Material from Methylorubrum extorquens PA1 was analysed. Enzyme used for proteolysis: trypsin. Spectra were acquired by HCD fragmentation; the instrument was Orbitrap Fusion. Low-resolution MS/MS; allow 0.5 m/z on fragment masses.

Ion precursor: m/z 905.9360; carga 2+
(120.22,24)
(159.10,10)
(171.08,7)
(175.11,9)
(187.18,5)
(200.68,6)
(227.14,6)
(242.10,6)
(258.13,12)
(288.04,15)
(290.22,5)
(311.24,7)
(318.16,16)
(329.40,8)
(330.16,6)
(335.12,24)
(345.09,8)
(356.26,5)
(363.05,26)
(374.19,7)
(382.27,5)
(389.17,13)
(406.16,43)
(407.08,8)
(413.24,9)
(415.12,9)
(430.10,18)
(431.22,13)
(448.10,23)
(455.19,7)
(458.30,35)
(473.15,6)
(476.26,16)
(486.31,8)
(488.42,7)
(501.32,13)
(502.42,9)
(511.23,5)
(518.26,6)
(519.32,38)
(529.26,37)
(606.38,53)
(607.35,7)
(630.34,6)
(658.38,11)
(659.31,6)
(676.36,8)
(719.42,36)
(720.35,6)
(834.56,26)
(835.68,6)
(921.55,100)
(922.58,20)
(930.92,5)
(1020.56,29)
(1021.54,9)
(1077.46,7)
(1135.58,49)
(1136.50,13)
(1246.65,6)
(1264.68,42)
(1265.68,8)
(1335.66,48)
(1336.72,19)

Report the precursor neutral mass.
1809.857 Da; that is (m/z − 1.00728) times 2.

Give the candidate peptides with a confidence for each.
GTFGLAEDVSDISLAC(cam)R, 0.99

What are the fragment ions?
Imm-F (120.22), b2 (159.10), y1 (175.11), b3-H2O (288.04), y2-NH3 (318.16), y2 (335.12), b4-H2O (345.09), y3-NH3 (389.17), y3 (406.16), y3 isotope (407.08), b5-H2O (458.30), b5 (476.26), y4-H2O (501.32), y4 (519.32), b6-H2O (529.26), y5 (606.38), y5 isotope (607.35), b7-H2O (658.38), b7-H2O isotope (659.31), b7 (676.36), y6 (719.42), y6 isotope (720.35), y7 (834.56), y7 isotope (835.68), y8 (921.55), y8 isotope (922.58), y9 (1020.56), y9 isotope (1021.54), y10 (1135.58), y10 isotope (1136.50), y11-H2O (1246.65), y11 (1264.68), y11 isotope (1265.68), y12 (1335.66), y12 isotope (1336.72)

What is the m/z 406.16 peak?
At m/z 406.16 the ion is y3, which denotes the last 3 residues (ACR), charge 1+.

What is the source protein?
CreA family protein (KEC54_27100, A0AAX3WH28), residues 87 to 103 (other genes whose proteins hold it: 2).

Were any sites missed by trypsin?
None were missed.

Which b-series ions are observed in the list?
b2, b5 and b7.